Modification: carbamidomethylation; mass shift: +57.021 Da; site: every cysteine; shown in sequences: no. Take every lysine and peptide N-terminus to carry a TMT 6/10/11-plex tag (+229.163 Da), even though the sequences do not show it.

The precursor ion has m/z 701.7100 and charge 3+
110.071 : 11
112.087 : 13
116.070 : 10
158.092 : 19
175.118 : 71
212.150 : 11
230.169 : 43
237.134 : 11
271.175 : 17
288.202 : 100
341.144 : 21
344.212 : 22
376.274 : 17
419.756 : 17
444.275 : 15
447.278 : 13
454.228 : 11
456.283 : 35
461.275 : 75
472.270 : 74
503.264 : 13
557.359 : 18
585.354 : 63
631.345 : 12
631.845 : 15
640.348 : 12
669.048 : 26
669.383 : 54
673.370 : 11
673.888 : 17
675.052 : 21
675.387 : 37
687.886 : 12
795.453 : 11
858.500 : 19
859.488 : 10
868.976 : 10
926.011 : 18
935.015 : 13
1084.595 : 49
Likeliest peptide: NQIPRT[+79.9663]PENLITEIR
Certainty: 0.99
Modified residues: phosphorylation on T6; Calculated monoisotopic mass: 2102.1088 Da; Error: -0.3 ppm; Explained intensity: 73%; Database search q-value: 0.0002; From protein: HAUS augmin-like complex subunit 6 (HAUS6, Q7Z4H7); Protein positions: 579-593; Precursor neutral mass: 2102.108 Da; Residues the ladder does not order: P4-R5, P7-E8, N9-E13
Annotated peaks:
imm. R-NH3: 112.087
y1-NH3: 158.092
y1: 175.118
tag ion: 230.169
y2-NH3: 271.175
y2: 288.202
int PEN: 341.144
b1: 344.212
b5^2: 419.756
a2: 444.275
int PENL: 454.228
b6-H3PO4^2: 461.275
b2: 472.270
a3: 557.359
b3: 585.354
b9-H3PO4^2: 631.345
b9-H3PO4^2 iso1: 631.845
precursor-H3PO4^3: 669.048
precursor-H3PO4^3 iso1: 669.383
b10-H3PO4^2: 687.886
y7: 858.500
y9: 1084.595

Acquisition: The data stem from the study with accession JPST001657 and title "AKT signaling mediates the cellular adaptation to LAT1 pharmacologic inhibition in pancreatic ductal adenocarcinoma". Organism(s): Homo sapiens. Cleaved with trypsin. Spectra were acquired on Q Exactive.